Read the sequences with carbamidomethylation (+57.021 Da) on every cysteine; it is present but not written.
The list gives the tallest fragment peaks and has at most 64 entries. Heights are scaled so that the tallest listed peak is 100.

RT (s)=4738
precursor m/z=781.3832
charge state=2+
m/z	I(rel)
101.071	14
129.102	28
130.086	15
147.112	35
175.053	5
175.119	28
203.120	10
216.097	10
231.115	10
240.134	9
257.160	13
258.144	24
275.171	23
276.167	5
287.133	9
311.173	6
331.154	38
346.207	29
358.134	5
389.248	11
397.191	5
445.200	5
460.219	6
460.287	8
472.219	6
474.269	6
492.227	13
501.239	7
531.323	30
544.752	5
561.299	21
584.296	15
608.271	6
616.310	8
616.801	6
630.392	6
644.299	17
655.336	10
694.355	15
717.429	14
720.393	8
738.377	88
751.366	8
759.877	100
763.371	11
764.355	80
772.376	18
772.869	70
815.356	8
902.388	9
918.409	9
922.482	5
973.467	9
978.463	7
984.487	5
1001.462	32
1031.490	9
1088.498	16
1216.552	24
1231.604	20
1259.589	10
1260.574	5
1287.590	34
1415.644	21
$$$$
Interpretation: (carb)-MRPGVACSVSQAQK
Probability correct: 0.99
Also possible: none found
PTMs: carbamylation on the N-terminus
Chemical formula: C62H108N22O21S2
Calculated mass: 1560.7501 Da
Explained intensity: 56%
Bonds covered: 11 of 13
Source protein: Large ribosomal subunit protein uL6 (RPL9, P32969)
Location: 128-141
Annotated peaks:
- 147.112: y1
- 275.171: y2
- 346.207: y3
- 474.269: y4
- 561.299: y5
- 978.463: y9
- 1231.604: y12
- 616.310: y12^2
- 694.355: y13^2
- 175.053: b1
- 331.154: b2
- 584.296: b5
- 655.336: b6
- 815.356: b7
- 902.388: b8
- 1001.462: b9
- 501.239: b9^2
- 1088.498: b10
- 544.752: b10^2
- 1216.552: b11
- 1287.590: b12
- 644.299: b12^2
- 1415.644: b13
- 129.102: y1-H2O
- 130.086: y1-NH3
- 257.160: y2-H2O
- 258.144: y2-NH3
- 492.227: b9-H2O^2
- 973.467: a9
- 1259.589: a12
- 772.376: precursor-H2O^2
- 772.869: precursor-NH3^2
- 216.097: int(SQ)
- 287.133: int(SQA)
- 101.071: immonium Q

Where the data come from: The sample material stems from Homo sapiens. Recorded for this sample: material: cell line; strain: 59M. Digested with trypsin. For these spectra the fragmentation method was HCD.